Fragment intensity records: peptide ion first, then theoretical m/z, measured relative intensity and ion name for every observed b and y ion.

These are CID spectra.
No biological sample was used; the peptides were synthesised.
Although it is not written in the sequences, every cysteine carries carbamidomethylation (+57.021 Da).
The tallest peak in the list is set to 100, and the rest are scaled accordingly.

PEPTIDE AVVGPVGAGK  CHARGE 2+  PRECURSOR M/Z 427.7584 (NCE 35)
147.113(2) <y1>
171.113(32) <b2>
204.134(2) <y2>
216.134(1) <y5^2>
264.661(2) <y6^2>
270.181(19) <b3>
275.171(1) <y3>
327.203(12) <b4>
332.193(4) <y4>
342.706(77) <y8^2>
392.240(4) <y9^2>
431.261(1) <y5>
523.324(3) <b6>
528.314(21) <y6>
580.345(1) <b7>
585.336(52) <y7>
651.382(2) <b8>
684.404(100) <y8>
708.404(1) <b9>
783.472(1) <y9>

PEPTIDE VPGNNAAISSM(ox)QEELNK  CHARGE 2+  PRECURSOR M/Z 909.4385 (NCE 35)
261.156(3) <y2>
368.193(2) <b4>
374.240(7) <y3>
482.236(6) <b5>
497.729(1) <y8^2>
503.282(9) <y4>
541.245(1) <y9^2>
553.273(10) <b6>
597.787(3) <y10^2>
624.310(10) <b7>
632.325(8) <y5>
633.306(2) <y11^2>
737.394(37) <b8>
760.384(11) <y6>
782.867(1) <y14^2>
811.378(3) <y15^2>
824.426(5) <b9>
859.904(71) <y16^2>
994.451(18) <y8>
1058.494(8) <b11>
1081.483(100) <y9>
1186.552(12) <b12>
1194.567(39) <y10>
1265.604(50) <y11>
1315.595(9) <b13>
1336.641(13) <y12>
1444.637(11) <b14>
1450.684(11) <y13>
1557.721(11) <b15>
1564.727(2) <y14>
1621.749(8) <y15>
1671.764(10) <b16>

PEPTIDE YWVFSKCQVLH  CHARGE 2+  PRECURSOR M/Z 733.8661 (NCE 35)
269.161(14) <y2>
350.150(74) <b2>
368.229(4) <y3>
406.211(1) <b6^2>
436.226(2) <y7^2>
449.218(28) <b3>
486.226(2) <b7^2>
496.288(2) <y4>
509.761(6) <y8^2>
550.255(5) <b8^2>
559.295(60) <y9^2>
596.287(6) <b4>
599.789(4) <b9^2>
652.334(17) <y10^2>
656.318(35) <y5>
656.331(35) <b10^2>
683.319(7) <b5>
784.413(25) <y6>
811.414(5) <b6>
871.445(50) <y7>
971.444(4) <b7>
1018.514(100) <y8>
1099.503(11) <b8>
1117.582(52) <y9>
1198.571(35) <b9>
1303.662(1) <y10>
1311.655(73) <b10>

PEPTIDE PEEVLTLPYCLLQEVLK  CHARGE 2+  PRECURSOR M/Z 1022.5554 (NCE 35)
356.145(6) <b3>
359.265(1) <y3>
455.214(9) <b4>
488.308(1) <y4>
568.298(7) <b5>
583.318(1) <y9^2>
616.366(2) <y5>
669.345(7) <b6>
688.386(1) <y11^2>
729.451(1) <y6>
782.429(11) <b7>
795.452(1) <y13^2>
842.535(1) <y7>
844.986(1) <y14^2>
879.482(2) <b8>
909.508(2) <y15^2>
974.029(1) <y16^2>
1002.565(3) <y8>
1042.546(1) <b9>
1165.629(2) <y9>
1202.576(1) <b10>
1262.681(100) <y10>
1315.660(1) <b11>
1375.765(16) <y11>
1428.744(1) <b12>
1476.813(16) <y12>
1556.803(1) <b13>
1589.897(5) <y13>
1685.845(1) <b14>
1688.966(1) <y14>
1784.914(2) <b15>
1818.008(1) <y15>
1897.998(1) <b16>

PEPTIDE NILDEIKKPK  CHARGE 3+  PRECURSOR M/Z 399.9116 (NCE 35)
122.586(1) <y2^2>
147.113(1) <y1>
186.634(1) <y3^2>
228.134(100) <b2>
244.166(3) <y2>
250.681(1) <y4^2>
307.223(34) <y5^2>
341.218(8) <b3>
371.745(7) <y6^2>
372.261(14) <y3>
413.737(1) <b7^2>
429.258(49) <y7^2>
456.245(2) <b4>
477.785(59) <b8^2>
485.800(19) <y8^2>
500.355(5) <y4>
526.311(12) <b9^2>
542.342(44) <y9^2>
585.288(8) <b5>
613.440(4) <y5>
698.372(1) <b6>
742.482(1) <y6>
826.467(1) <b7>
954.562(1) <b8>

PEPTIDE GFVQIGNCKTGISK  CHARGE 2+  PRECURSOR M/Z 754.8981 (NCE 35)
205.097(1) <b2>
234.145(7) <y2>
304.166(9) <b3>
347.229(2) <y3>
397.215(2) <y7^2>
404.250(7) <y4>
432.224(7) <b4>
454.237(1) <y8^2>
482.748(1) <y9^2>
502.753(1) <b9^2>
505.298(13) <y5>
539.290(6) <y10^2>
545.308(9) <b5>
553.277(1) <b10^2>
581.787(1) <b11^2>
602.330(2) <b6>
603.319(11) <y11^2>
633.393(6) <y6>
638.329(2) <b12^2>
652.853(30) <y12^2>
681.845(3) <b13^2>
716.373(2) <b7>
726.387(4) <y13^2>
793.424(8) <y7>
876.403(3) <b8>
907.467(14) <y8>
964.488(100) <y9>
1004.498(2) <b9>
1077.572(41) <y10>
1105.546(5) <b10>
1162.567(3) <b11>
1205.631(9) <y11>
1275.651(20) <b12>
1304.699(2) <y12>
1362.683(5) <b13>

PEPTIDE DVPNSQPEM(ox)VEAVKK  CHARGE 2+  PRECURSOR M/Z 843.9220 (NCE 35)
275.208(1) <y2>
312.155(1) <b3>
374.276(1) <y3>
426.198(1) <b4>
445.313(2) <y4>
513.230(1) <b5>
574.356(2) <y5>
587.810(1) <y10^2>
631.326(2) <y11^2>
641.289(3) <b6>
673.424(3) <y6>
688.348(1) <y12^2>
736.874(100) <y13^2>
738.342(6) <b7>
770.869(1) <b14^2>
786.409(15) <y14^2>
820.460(1) <y7>
867.384(1) <b8>
949.502(1) <y8>
1014.420(1) <b9>
1046.555(31) <y9>
1113.488(1) <b10>
1174.614(3) <y10>
1242.531(1) <b11>
1261.646(3) <y11>
1313.568(1) <b12>
1375.689(1) <y12>
1412.636(2) <b13>
1472.741(1) <y13>
1540.731(1) <b14>

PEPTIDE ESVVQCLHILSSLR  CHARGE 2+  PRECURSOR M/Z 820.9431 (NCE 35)
288.203(5) <y2>
316.150(7) <b3>
375.235(13) <y3>
413.251(2) <y7^2>
415.219(6) <b4>
462.267(53) <y4>
469.793(1) <y8^2>
477.229(1) <b8^2>
543.277(5) <b5>
549.808(7) <y9^2>
575.351(97) <y5>
590.313(1) <b10^2>
613.837(21) <y10^2>
633.829(2) <b11^2>
663.372(73) <y11^2>
688.435(67) <y6>
703.308(6) <b6>
712.906(41) <y12^2>
756.422(28) <y13^2>
825.494(32) <y7>
938.578(48) <y8>
953.451(31) <b8>
1066.535(49) <b9>
1098.609(100) <y9>
1179.619(41) <b10>
1226.667(84) <y10>
1266.651(12) <b11>
1325.736(15) <y11>
1353.683(2) <b12>
1424.804(1) <y12>
1466.767(5) <b13>
1511.836(1) <y13>

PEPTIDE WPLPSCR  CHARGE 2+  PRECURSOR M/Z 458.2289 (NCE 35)
175.119(3) <y1>
260.121(7) <y4^2>
284.139(13) <b2>
316.663(23) <y5^2>
335.150(2) <y2>
365.189(23) <y6^2>
397.223(38) <b3>
422.182(6) <y3>
494.276(1) <b4>
519.234(100) <y4>
581.308(1) <b5>
632.318(45) <y5>
729.371(49) <y6>
741.339(1) <b6>